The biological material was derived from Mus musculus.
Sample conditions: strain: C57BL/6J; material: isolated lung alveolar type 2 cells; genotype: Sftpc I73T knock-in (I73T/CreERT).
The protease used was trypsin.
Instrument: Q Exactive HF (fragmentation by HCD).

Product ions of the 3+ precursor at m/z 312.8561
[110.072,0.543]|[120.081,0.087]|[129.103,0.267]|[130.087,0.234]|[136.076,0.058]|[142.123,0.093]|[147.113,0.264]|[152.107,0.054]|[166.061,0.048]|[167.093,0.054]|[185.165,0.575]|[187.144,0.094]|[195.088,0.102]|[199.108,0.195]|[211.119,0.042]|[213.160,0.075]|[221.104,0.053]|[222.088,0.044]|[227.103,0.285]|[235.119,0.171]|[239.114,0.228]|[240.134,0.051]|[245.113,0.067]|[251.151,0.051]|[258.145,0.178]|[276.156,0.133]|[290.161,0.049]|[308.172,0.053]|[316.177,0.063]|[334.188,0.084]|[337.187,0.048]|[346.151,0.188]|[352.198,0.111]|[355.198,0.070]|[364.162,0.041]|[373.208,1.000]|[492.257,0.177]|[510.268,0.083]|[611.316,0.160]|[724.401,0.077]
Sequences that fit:
  LVLTHPEK [very high]
Modified residues: none | Chemical formula: C43H73N11O12 | Share of listed intensity explained: 84% | Bonds covered: 6 of 7 | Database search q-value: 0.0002 | Protein match: Protein disulfide-isomerase A4 (Pdia4, P08003) | Position in protein: 348-355 | Measured neutral mass: 935.546 Da
Annotated peaks:
- imm(H), 110.072
- y1-H2O, 129.103
- y1-NH3, 130.087
- y1, 147.113
- a2, 185.165
- int PE-CO, 199.108
- int TH-CO, 211.119
- b2, 213.160
- int TH-H2O, 221.104
- int PE, 227.103
- int HP, 235.119
- int TH, 239.114
- y2-H2O, 258.145
- y2, 276.156
- int LTH-H2O, 334.188
- int HPE-H2O, 346.151
- int LTH, 352.198
- y3-H2O, 355.198
- int HPE, 364.162
- y3, 373.208
- y4-H2O, 492.257
- y4, 510.268
- y5, 611.316
- y6, 724.401